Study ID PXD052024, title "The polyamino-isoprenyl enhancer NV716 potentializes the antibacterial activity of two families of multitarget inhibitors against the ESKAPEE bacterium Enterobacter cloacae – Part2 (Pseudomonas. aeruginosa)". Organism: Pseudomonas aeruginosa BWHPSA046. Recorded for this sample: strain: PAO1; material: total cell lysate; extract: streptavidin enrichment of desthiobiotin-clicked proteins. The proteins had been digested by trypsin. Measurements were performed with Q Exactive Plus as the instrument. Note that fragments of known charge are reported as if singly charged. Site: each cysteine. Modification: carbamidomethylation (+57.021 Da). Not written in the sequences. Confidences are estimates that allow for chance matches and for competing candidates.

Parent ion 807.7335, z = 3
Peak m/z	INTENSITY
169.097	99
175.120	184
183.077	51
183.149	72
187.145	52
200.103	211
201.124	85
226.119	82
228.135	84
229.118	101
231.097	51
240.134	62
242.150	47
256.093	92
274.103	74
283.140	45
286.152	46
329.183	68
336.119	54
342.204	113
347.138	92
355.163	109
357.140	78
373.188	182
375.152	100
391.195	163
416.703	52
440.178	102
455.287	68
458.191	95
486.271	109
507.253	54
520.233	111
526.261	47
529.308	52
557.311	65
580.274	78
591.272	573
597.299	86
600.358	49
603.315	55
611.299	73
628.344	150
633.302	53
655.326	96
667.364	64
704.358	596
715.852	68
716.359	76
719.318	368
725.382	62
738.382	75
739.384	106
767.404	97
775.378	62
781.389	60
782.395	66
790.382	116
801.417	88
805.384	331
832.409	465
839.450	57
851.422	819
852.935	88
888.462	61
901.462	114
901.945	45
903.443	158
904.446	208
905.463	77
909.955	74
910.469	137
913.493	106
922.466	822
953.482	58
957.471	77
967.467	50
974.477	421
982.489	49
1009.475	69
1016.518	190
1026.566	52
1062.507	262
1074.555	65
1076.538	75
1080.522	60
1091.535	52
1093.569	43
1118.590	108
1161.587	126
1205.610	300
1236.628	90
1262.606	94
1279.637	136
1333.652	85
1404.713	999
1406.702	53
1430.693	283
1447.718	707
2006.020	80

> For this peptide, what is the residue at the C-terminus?
R, that is, arginine.

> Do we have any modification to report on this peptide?
Yes, this peptide carries oxidation on M3 and carbamylation on K15.

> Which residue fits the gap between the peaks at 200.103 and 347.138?
The interval measures 147.035 and matches methionine (M) with oxidation, residue mass 147.035.

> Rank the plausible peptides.
1) AQM[+15.9949]PFGAIAAPAGEK[+43.0058]AFIAESER	good

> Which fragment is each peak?
175.120 y1 | 391.195 y3 | 520.233 y4 | 591.272 y5 | 704.358 y6 | 851.422 y7 | 922.466 y8 | 1093.569 y9 | 1279.637 y11 | 1447.718 y13 | 200.103 b2 | 347.138 b3 | 719.318 b7 | 832.409 b8 | 903.443 b9 | 974.477 b10 | 286.152 y2-H2O | 373.188 y3-H2O | 904.446 y8-H2O | 1076.538 y9-NH3 | 1262.606 y11-NH3 | 1333.652 y12-NH3 | 1430.693 y13-NH3 | 715.852 y13-NH3++ | 183.077 b2-NH3 | 283.140 b3-CH4SO | 169.097 int. AP | 226.119 int. PAG | 240.134 int. AAP | 242.150 int. GAI | 355.163 int. PAGE | 486.271 int. PFGAI | 526.261 int. PAGEK[+43.0058] | 557.311 int. PFGAIA | 597.299 int. PAGEK[+43.0058]A | 716.359 y13-NH3++ iso1

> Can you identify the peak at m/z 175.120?
The ion observed at m/z 175.120 is y1. It represents the last residue (R), charge 1+.

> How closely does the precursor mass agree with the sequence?
Theory gives m/z 807.7338; the error is then -0.3 ppm.

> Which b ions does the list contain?
b2, b3, b7, b8, b9 and b10.

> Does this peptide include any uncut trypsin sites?
None present.